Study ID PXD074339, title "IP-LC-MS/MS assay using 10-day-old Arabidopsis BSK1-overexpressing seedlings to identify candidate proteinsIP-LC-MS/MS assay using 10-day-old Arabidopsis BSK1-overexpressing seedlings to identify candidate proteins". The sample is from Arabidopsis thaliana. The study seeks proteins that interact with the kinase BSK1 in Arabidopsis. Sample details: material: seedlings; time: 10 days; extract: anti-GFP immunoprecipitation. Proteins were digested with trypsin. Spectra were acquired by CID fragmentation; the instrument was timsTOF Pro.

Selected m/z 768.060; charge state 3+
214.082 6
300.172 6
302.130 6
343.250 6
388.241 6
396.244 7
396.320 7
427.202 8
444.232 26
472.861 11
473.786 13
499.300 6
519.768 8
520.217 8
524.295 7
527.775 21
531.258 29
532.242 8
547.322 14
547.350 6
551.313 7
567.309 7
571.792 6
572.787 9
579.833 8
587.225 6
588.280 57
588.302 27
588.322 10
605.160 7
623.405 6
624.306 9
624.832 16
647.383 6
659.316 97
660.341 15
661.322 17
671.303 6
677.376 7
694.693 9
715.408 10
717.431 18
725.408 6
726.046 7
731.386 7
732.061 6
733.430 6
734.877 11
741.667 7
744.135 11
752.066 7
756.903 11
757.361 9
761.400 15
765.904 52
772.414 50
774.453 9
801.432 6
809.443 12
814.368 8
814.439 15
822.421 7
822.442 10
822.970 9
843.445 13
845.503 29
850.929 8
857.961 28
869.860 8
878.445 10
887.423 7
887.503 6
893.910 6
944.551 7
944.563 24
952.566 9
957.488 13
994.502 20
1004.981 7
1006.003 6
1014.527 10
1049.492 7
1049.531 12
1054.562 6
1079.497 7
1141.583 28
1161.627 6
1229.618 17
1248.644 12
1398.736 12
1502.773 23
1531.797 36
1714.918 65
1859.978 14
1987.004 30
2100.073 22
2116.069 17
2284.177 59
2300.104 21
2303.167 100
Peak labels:
y4	444.232
y5	531.258
y6	588.280
y7	659.316
y8	772.414
y9	843.445
y10	957.488
y11^2	527.775
y12	1141.583
y19^2	878.445
b5	547.322
b7	717.431
b8	774.453
b9	845.503
b10	944.551
b12	1161.627
b13	1248.644
b13^2	624.832
b16^2	765.904
b17^2	822.442
b18	1714.918
b18^2	857.961
y4-17	427.202
y14-17^2	671.303
b12-17^2	572.787
b16-18^2	756.903
Peptide matches:
  KFALSGIGAVGC[+57.0215]SPNALAGSPDGR	0.99
Calculated monoisotopic mass: 2301.1536 Da | Bond coverage: 14 of 23